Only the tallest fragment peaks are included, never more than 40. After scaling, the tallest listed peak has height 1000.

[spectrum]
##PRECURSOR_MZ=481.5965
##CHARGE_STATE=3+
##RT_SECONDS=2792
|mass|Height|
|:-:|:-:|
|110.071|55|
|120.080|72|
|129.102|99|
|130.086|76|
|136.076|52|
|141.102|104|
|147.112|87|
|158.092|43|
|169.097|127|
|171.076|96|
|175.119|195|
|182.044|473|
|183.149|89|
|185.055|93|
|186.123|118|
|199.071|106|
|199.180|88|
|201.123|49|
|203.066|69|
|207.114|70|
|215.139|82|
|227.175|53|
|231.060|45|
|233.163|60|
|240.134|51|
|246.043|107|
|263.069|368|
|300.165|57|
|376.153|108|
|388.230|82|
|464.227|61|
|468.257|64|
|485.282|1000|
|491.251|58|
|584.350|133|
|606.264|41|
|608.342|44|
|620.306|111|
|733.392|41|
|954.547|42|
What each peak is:
175.119,y1
388.230,y4
485.282,y5
584.350,y6
954.547,y9
263.069,b2
376.153,b3
158.092,y1-NH3
300.165,y3-NH3
468.257,y5-NH3
199.071,b2-CH4SO
141.102,int PA-CO
169.097,int PA
199.180,int LL-CO
227.175,int LL
240.134,int PAA
ID: DM(ox)LLANK(cam)VPAAAR 0.70; other 0.30

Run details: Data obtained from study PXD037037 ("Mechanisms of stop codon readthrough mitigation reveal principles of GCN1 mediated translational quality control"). The study's record names Caenorhabditis elegans and Homo sapiens. Digestion: trypsin. Spectra were recorded on Q Exactive HF using HCD fragmentation.